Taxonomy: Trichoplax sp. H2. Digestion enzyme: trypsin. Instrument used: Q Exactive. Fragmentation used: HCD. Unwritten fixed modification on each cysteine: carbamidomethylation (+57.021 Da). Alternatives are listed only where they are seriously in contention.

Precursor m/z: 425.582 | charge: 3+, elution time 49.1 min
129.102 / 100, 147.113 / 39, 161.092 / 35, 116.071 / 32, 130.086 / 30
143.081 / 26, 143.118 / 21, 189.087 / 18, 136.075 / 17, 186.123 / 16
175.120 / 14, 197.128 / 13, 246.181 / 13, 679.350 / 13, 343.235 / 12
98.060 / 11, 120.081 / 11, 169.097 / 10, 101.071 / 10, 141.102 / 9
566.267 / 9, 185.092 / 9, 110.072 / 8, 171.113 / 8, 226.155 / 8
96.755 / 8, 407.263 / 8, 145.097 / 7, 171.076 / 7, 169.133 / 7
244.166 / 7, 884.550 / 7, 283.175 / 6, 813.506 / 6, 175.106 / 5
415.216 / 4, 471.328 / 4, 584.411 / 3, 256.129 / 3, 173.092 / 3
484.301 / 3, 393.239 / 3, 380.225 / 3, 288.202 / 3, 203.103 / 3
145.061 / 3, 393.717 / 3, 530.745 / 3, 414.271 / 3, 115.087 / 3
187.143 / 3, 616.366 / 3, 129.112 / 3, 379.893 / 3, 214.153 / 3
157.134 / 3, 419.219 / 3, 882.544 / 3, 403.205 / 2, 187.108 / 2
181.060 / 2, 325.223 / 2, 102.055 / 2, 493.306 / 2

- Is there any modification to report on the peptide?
  No, there is none to report.

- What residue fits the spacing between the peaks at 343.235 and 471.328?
  Spacing 128.093 -> lysine (K), residue mass 128.095.

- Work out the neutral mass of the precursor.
  First m/z − 1.00728, then × 3: 1273.724 Da.

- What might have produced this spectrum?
  TSTTATQIKPVK
ID confidence: very strong, 99%

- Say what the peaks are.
  129.102 → y1-18
147.113 → y1
161.092 → a2
130.086 → y1-17
189.087 → b2
246.181 → y2
343.235 → y3
101.071 → imm Q
407.263 → y7^2+
171.076 → b2-18
884.550 → y8
813.506 → y7
471.328 → y4
584.411 → y5
484.301 → y9-18^2+
325.223 → y3-18
493.306 → y9^2+